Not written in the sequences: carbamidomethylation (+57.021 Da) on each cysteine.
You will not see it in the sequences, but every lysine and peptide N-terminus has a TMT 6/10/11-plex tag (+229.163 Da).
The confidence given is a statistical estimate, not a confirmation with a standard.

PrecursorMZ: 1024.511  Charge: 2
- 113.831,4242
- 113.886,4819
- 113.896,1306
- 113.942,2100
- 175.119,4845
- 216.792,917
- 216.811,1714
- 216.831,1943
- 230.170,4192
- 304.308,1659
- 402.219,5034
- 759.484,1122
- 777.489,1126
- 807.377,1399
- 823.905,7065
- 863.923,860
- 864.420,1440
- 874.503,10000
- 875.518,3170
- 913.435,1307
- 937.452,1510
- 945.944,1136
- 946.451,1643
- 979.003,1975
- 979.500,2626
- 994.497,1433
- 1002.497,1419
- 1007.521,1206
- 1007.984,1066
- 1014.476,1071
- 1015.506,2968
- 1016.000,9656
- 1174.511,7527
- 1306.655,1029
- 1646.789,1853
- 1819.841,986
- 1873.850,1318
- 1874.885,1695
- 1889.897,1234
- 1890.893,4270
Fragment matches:
175.119 → y1 +R
913.435 → y7
1014.476 → y8 +T
1174.511 → y9 +C
1646.789 → y11 +KD
823.905 → y11++
402.219 → b2 +GD
759.484 → b3 +K
874.503 → b4 +D
1306.655 → b8
807.377 → b10++ +FC
863.923 → b11++ +L
937.452 → b12++ +F
1015.506 → precursor-H2O++
1016.000 → precursor-NH3++
230.170 → tag ion
864.420 → b11++ 13C
Match: GDKDCTGNFCLFR (confident, 99%)
Mods: only the fixed ones
Matched intensity: 58%
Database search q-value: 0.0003
Precursor neutral mass: 2047.007 Da
Stretches of unproven order: G1-D2, G7-N8, F9-C10

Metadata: Source organism: Rattus norvegicus. Conditions of this sample: material: adenohypophysis; multiplexed conditions: negative control and GnRH (gonadorelin) treated. The proteins were cleaved with trypsin. Fragmentation by HCD; spectra measured on Q Exactive HF.